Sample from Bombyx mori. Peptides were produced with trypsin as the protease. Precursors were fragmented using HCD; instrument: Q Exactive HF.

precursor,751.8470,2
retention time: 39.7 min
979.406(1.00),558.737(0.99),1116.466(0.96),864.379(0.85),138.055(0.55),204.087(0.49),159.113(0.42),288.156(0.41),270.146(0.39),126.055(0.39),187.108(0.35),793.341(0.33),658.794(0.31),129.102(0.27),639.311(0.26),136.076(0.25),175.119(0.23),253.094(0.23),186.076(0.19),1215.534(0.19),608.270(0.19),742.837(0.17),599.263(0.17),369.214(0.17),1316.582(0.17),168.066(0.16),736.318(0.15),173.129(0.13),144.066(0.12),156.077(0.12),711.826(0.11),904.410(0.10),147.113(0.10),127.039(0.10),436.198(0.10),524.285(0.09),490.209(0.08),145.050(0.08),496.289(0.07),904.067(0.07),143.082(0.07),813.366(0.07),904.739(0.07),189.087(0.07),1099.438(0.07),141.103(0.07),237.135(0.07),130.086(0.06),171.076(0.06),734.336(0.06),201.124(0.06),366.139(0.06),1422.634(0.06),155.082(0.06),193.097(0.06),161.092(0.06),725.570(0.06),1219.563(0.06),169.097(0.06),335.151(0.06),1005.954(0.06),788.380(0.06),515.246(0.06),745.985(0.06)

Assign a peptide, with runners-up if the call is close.
SVTVHDAGHYTC(cam)R
Conf.: 99%

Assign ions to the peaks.
175.119 y(1)
335.151 y(2)
436.198 y(3)
599.263 y(4)
736.318 y(5)
793.341 y(6)
864.379 y(7)
979.406 y(8)
490.209 y(8)++
1116.466 y(9)
558.737 y(9)++
1215.534 y(10)
608.270 y(10)++
1316.582 y(11)
658.794 y(11)++
187.108 b(2)
288.156 b(3)
524.285 b(5)
639.311 b(6)
1099.438 y(9)-NH3
169.097 b(2)-H2O
270.146 b(3)-H2O
369.214 b(4)-H2O
159.113 a(2)
496.289 a(5)
742.837 prec-H2O++
173.129 int(VT-CO)
201.124 int(VT)
237.135 int(VH)
253.094 int(HD)
136.076 immonium Y

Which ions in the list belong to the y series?
y1, y2, y3, y4, y5, y6, y7, y8, y9, y10 and y11.

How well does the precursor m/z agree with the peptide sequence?
Expected m/z 751.8439; deviation +4.1 ppm.

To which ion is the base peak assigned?
m/z 979.406: y(8), the last 8 residues (DAGHYTCR), charge 1+.

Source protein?
KETTIN (Bmkettin, Q8T103), residues 974 to 986.